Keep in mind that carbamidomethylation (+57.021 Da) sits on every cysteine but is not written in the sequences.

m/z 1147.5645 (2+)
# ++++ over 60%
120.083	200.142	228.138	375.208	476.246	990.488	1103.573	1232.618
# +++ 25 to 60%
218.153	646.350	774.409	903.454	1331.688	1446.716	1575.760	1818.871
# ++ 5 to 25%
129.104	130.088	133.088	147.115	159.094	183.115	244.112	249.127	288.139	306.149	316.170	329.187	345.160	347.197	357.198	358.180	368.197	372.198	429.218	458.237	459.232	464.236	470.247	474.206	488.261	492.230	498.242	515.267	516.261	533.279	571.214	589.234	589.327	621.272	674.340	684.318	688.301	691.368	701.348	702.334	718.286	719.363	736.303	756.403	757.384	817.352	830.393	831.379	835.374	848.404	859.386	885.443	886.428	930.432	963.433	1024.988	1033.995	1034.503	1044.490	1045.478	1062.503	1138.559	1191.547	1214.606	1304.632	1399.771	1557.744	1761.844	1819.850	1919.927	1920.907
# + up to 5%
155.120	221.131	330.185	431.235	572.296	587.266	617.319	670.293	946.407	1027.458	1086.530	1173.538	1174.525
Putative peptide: NLFTGWEDVELSEQGIEEAK (99%)
Formula: C101H152N24O37
Calculated monoisotopic mass: 2293.0750 Da
Share of listed intensity explained: 84%
Bond coverage: 17 of 19
Organism: Brochothrix thermosphacta
Neutral mass: 2293.114 Da
Fragment ions: 147.12 = y1 | 218.15 = y2 | 347.20 = y3 | 476.25 = y4 | 589.33 = y5 | 646.35 = y6 | 774.41 = y7 | 903.45 = y8 | 990.49 = y9 | 1103.57 = y10 | 1232.62 = y11 | 1331.69 = y12 | 1446.72 = y13 | 1575.76 = y14 | 1761.84 = y15 | 1919.93 = y17 | 1034.00 = y18++ | 228.14 = b2 | 375.21 = b3 | 533.28 = b5 | 719.36 = b6 | 848.40 = b7 | 963.43 = b8 | 1062.50 = b9 | 1191.55 = b10 | 1304.63 = b11 | 1818.87 = b16 | 129.10 = y1-H2O | 130.09 = y1-NH3 | 329.19 = y3-H2O | 572.30 = y5-NH3 | 756.40 = y7-H2O | 757.38 = y7-NH3 | 885.44 = y8-H2O | 886.43 = y8-NH3 | 1214.61 = y11-H2O | 1557.74 = y14-H2O | 1024.99 = y18-H2O++ | 357.20 = b3-H2O | 358.18 = b3-NH3 | 459.23 = b4-NH3 | 515.27 = b5-H2O | 701.35 = b6-H2O | 702.33 = b6-NH3 | 830.39 = b7-H2O | 831.38 = b7-NH3 | 946.41 = b8-NH3 | 1044.49 = b9-H2O | 1045.48 = b9-NH3 | 1173.54 = b10-H2O | 1174.53 = b10-NH3 | 200.14 = a2 | 691.37 = a6 | 1034.50 = a9 | 1138.56 = precursor-H2O++ | 221.13 = internal-FT-CO | 244.11 = internal-GW | 249.13 = internal-FT | 288.14 = internal-FTG-H2O | 306.15 = internal-FTG | 345.16 = internal-TGW | 474.21 = internal-TGWE | 492.23 = internal-FTGW | 120.08 = immonium F | 159.09 = immonium W

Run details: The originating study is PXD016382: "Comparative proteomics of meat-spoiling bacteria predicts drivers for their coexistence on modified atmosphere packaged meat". Sample details: material: bacterial cells; medium: meat simulation medium; time: exponential growth phase. The enzyme used for digestion was trypsin. MS2 spectra: HCD, acquired on Q Exactive HF-X.